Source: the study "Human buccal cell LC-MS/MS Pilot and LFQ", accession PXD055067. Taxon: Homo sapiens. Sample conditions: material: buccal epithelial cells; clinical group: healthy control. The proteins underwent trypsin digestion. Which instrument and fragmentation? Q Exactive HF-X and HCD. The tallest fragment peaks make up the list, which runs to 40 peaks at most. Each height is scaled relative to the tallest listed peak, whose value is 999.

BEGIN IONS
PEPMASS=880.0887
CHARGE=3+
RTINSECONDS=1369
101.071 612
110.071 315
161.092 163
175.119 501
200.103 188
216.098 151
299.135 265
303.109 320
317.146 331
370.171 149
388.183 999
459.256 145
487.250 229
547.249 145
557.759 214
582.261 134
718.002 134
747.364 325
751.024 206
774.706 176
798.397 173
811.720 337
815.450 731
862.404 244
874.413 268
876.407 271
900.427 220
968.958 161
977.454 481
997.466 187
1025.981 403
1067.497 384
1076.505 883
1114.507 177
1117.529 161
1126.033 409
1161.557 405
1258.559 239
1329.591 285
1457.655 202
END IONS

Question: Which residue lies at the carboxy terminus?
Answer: That is arginine (R).

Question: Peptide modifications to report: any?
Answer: Nope.

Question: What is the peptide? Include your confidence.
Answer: {"TSQAVTGGHTQIQAGSHTETVEQDR": "confident, 99%"}

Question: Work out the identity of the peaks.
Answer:
m/z 175.119: y1
m/z 547.249: y4
m/z 747.364: y6
m/z 876.407: y7
m/z 977.454: y8
m/z 1114.507: y9
m/z 557.759: y9^2
m/z 1258.559: y11
m/z 1329.591: y12
m/z 1457.655: y13
m/z 900.427: y16^2
m/z 968.958: y17^2
m/z 997.466: y18^2
m/z 1025.981: y19^2
m/z 1076.505: y20^2
m/z 1126.033: y21^2
m/z 1161.557: y22^2
m/z 774.706: y22^3
m/z 317.146: b3
m/z 388.183: b4
m/z 487.250: b5
m/z 1067.497: y20-H2O^2
m/z 1117.529: y21-NH3^2
m/z 299.135: b3-H2O
m/z 370.171: b4-H2O
m/z 161.092: a2
m/z 459.256: a5
m/z 874.413: p-NH3^3
m/z 200.103: internal QA
m/z 216.098: internal SQ
m/z 101.071: imm(Q)
m/z 110.071: imm(H)